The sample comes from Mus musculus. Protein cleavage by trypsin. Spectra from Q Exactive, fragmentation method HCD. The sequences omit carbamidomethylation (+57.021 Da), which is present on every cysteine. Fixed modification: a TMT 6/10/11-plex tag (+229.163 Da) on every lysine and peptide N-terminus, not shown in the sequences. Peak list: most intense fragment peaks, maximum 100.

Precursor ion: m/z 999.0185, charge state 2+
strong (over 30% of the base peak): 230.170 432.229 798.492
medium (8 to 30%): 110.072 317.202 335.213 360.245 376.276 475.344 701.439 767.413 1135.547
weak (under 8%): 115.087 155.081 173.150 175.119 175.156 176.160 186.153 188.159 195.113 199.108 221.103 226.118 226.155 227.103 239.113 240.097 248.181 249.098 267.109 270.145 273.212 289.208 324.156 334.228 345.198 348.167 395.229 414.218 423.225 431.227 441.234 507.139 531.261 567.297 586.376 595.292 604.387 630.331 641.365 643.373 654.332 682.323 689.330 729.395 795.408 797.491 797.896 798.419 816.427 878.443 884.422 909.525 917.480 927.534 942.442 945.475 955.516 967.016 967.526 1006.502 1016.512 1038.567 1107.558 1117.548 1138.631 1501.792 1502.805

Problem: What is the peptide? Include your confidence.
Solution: SN[Deamidated]YSIM[Oxidation]QEPPEVK (prob. 99%)

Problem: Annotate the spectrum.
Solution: 195.113 int. PP | 199.108 int. EP-28 | 227.103 int. EP | 230.170 intact tag | 289.208 a1 | 317.202 b1 | 324.156 int. EPP | 376.276 y1 | 414.218 b2-18 | 423.225 int. PPEV | 432.229 b2 | 475.344 y2 | 567.297 a3 | 586.376 y3-18 | 595.292 b3 | 604.387 y3 | 654.332 a4 | 682.323 b4 | 701.439 y4 | 767.413 a5 | 795.408 b5 | 798.492 y5 | 878.443 b6-64 | 909.525 y6-18 | 927.534 y6 | 942.442 b6 | 967.016 prec-64^2 | 967.526 prec-64^2 13C | 1006.502 b7-64 | 1038.567 y7-17 | 1135.547 b8-64 | 1138.631 y8-64

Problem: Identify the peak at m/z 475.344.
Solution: m/z 475.344 is identified as y2, representing the last 2 residues (VK), charge 1+.

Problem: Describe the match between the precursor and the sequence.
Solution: Using the theoretical m/z of 999.0187, one obtains an error of -0.2 ppm.